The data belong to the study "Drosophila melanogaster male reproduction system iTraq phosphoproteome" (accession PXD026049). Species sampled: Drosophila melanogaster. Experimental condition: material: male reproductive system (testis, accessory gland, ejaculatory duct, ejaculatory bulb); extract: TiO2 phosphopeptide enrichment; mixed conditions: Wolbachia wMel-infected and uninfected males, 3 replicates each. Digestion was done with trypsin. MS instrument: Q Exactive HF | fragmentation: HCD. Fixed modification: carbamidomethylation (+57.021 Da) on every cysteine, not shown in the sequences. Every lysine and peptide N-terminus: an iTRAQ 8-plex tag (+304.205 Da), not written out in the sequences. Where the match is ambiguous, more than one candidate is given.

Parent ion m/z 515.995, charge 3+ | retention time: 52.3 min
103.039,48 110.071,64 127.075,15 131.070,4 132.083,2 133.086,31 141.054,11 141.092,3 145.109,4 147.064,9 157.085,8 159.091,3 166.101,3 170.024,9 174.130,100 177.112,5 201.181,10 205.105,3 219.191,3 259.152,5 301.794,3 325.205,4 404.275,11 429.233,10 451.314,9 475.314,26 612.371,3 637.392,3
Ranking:
1) VAHLAIWK - 98%
Matched intensity: 29%
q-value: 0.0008
Protein match: Staphylococcal nuclease domain-containing protein 1 (Tudor-SN, Q9W0S7)
Position in protein: 906-913
Stretches of unproven order: L4-I6
Interpreted peaks:
103.039,48[unassigned] 110.071,64[imm(H)] 127.075,15[unassigned] 131.070,4[unassigned] 132.083,2[unassigned] 133.086,31[unassigned] 141.054,11[unassigned] 141.092,3[unassigned] 145.109,4[unassigned] 147.064,9[unassigned] 157.085,8[unassigned] 159.091,3[imm(W)] 166.101,3[unassigned] 170.024,9[unassigned] 174.130,100[unassigned] 177.112,5[unassigned] 201.181,10[unassigned] 205.105,3[unassigned] 219.191,3[unassigned] 259.152,5[unassigned] 301.794,3[unassigned] 325.205,4[unassigned] 404.275,11[b1+] 429.233,10[unassigned] 451.314,9[y1+] 475.314,26[b2+] 612.371,3[b3+] 637.392,3[y2+]